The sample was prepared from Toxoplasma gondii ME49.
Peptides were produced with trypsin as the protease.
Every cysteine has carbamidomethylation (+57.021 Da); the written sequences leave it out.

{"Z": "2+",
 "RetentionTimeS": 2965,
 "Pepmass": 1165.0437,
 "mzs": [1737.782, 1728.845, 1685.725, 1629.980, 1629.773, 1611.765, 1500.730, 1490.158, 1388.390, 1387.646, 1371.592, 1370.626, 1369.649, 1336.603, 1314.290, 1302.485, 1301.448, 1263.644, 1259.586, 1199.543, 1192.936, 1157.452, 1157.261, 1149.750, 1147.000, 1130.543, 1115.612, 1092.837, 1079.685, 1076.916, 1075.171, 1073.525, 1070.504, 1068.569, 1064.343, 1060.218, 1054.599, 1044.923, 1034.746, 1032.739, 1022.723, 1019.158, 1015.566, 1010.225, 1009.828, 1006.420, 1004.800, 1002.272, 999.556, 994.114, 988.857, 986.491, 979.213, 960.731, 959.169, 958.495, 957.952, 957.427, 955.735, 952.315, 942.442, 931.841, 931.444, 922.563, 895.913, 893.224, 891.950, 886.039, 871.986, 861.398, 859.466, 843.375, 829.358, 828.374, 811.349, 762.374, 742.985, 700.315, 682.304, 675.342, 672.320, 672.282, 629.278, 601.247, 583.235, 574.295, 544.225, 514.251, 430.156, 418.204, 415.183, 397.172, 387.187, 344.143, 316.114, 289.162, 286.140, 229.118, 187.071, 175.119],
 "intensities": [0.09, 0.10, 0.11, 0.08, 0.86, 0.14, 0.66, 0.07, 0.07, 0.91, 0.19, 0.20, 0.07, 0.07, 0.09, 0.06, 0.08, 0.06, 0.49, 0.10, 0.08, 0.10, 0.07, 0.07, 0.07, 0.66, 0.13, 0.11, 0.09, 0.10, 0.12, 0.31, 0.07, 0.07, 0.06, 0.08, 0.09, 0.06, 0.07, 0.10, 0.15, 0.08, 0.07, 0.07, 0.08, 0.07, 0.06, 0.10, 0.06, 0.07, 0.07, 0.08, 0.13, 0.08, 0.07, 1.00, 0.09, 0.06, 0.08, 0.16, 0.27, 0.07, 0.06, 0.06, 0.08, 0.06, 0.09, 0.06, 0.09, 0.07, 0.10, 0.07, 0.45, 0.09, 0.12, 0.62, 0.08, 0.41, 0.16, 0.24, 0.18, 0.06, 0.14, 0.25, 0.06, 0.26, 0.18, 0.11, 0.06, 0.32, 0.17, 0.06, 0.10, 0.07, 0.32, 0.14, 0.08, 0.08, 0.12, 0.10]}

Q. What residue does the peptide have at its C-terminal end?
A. Arginine (R).

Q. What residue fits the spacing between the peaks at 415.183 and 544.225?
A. The difference is 129.042, which corresponds to glutamate (E), residue mass 129.043.

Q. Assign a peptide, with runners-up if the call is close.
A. ADEVEGVEIQEGDPVSTGVENR 99%

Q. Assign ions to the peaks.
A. {"y1": 175.119, "b2": 187.071, "int EV": 229.118, "int VEG": 286.140, "y2": 289.162, "b3": 316.114, "int DEV": 344.143, "a4": 387.187, "b4-H2O": 397.172, "b4": 415.183, "y3": 418.204, "int QEGD": 430.156, "b5": 544.225, "y5": 574.295, "b6-H2O": 583.235, "b6": 601.247, "a7": 672.320, "y6": 675.342, "b7-H2O": 682.304, "b7": 700.315, "y7": 762.374, "b8-H2O": 811.349, "b8": 829.358, "b9": 942.442, "y18++": 957.952, "y9": 958.495, "b10": 1070.504, "y10": 1073.525, "y11": 1130.543, "b11": 1199.543, "y12": 1259.586, "y13-NH3": 1370.626, "b13": 1371.592, "y13": 1387.646, "y14": 1500.730, "y15-H2O": 1611.765, "y15": 1629.773, "y16": 1728.845, "b17-H2O": 1737.782}

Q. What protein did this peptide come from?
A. RNA recognition motif 2 protein (TGME49_313910, S8EXT8), residues 314 to 335.

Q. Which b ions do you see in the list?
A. b2, b3, b4, b5, b6, b7, b8, b9, b10, b11 and b13.